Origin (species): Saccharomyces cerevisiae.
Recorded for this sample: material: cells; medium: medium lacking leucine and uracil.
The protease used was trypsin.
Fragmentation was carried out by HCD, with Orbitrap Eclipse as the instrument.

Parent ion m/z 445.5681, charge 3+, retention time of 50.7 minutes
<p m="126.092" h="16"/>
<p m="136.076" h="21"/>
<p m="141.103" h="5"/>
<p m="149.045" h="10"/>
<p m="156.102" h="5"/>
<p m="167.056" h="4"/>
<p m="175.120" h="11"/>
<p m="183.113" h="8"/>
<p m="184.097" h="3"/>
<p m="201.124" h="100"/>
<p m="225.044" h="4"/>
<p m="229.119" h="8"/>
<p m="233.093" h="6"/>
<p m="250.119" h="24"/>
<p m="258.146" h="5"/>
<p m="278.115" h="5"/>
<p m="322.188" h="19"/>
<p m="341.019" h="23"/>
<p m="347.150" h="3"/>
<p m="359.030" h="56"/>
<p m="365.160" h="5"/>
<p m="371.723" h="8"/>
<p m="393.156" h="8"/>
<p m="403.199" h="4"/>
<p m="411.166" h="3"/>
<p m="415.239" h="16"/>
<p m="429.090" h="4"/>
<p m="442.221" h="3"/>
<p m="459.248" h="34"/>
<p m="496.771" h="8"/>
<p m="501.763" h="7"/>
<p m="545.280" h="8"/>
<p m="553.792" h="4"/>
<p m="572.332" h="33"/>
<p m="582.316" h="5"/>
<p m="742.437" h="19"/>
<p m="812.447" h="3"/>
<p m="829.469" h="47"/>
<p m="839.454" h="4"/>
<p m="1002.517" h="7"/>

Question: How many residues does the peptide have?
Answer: Length: 10 residues.

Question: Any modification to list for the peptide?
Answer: Yes, the peptide bears acetylation on K6.

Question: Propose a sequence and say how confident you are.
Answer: DLNYSK(ac)LHFR
Estimated probability: 99%

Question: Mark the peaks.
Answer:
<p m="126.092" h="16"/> [immonium K(ac)-NH3]
<p m="136.076" h="21"/> [immonium Y]
<p m="141.103" h="5"/> [?]
<p m="149.045" h="10"/> [?]
<p m="156.102" h="5"/> [?]
<p m="167.056" h="4"/> [?]
<p m="175.120" h="11"/> [y1]
<p m="183.113" h="8"/> [?]
<p m="184.097" h="3"/> [?]
<p m="201.124" h="100"/> [a2]
<p m="225.044" h="4"/> [?]
<p m="229.119" h="8"/> [b2]
<p m="233.093" h="6"/> [?]
<p m="250.119" h="24"/> [internal NY-CO]
<p m="258.146" h="5"/> [internal SK(ac)]
<p m="278.115" h="5"/> [internal NY]
<p m="322.188" h="19"/> [y2]
<p m="341.019" h="23"/> [?]
<p m="347.150" h="3"/> [?]
<p m="359.030" h="56"/> [?]
<p m="365.160" h="5"/> [?]
<p m="371.723" h="8"/> [y5(2+)]
<p m="393.156" h="8"/> [?]
<p m="403.199" h="4"/> [?]
<p m="411.166" h="3"/> [?]
<p m="415.239" h="16"/> [y6(2+)]
<p m="429.090" h="4"/> [?]
<p m="442.221" h="3"/> [y3-NH3]
<p m="459.248" h="34"/> [y3]
<p m="496.771" h="8"/> [y7(2+)]
<p m="501.763" h="7"/> [?]
<p m="545.280" h="8"/> [y8-NH3(2+)]
<p m="553.792" h="4"/> [y8(2+)]
<p m="572.332" h="33"/> [y4]
<p m="582.316" h="5"/> [?]
<p m="742.437" h="19"/> [y5]
<p m="812.447" h="3"/> [y6-NH3]
<p m="829.469" h="47"/> [y6]
<p m="839.454" h="4"/> [?]
<p m="1002.517" h="7"/> [?]